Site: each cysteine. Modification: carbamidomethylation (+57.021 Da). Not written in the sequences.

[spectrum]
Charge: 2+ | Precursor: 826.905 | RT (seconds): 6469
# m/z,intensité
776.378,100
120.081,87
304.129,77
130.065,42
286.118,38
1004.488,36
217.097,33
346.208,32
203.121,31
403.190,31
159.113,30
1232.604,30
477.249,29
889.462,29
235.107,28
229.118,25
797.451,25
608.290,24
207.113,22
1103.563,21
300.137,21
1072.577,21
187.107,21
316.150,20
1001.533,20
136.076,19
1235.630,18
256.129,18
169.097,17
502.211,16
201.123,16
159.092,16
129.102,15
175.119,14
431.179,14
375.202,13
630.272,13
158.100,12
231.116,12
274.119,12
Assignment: FSSVEVDLPAMMAQK
Match probability: 0.99
PTMs: none | Monoisotopic mass: 1651.7950 Da | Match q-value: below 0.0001
Interpreted peaks:
- F immonium, 120.081
- y_1-H2O, 129.102
- SV-CO internal, 159.113
- PA internal, 169.097
- SV internal, 187.107
- VE-CO internal, 201.123
- a_2, 207.113
- b_2-H2O, 217.097
- VE internal, 229.118
- b_2, 235.107
- PAM internal, 300.137
- b_3-H2O, 304.129
- SVE internal, 316.150
- y_3, 346.208
- PAMM internal, 431.179
- y_4, 477.249
- PAMMA internal, 502.211
- y_5, 608.290
- PAMMAQ internal, 630.272
- y_7, 776.378
- y_8, 889.462
- y_9, 1004.488
- y_10, 1103.563
- y_11, 1232.604

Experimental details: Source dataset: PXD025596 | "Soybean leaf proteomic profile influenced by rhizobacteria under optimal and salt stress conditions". Biological source: Glycine max. Soybean seeds were inoculated with the rhizobacteria Rhizobium sp. SL42, Hydrogenophaga sp. SL48, or both, with or without Bradyrhizobium japonicum, and grown under optimal or 150 mM NaCl conditions. Leaf proteomes were compared between inoculated and control plants to study growth promotion and salt stress responses. Conditions of this sample: material: leaf; setting: growth chamber, vermiculite; time: 28 days after planting. enzyme=trypsin. The mass spectrometer used for acquisition was Q Exactive HF.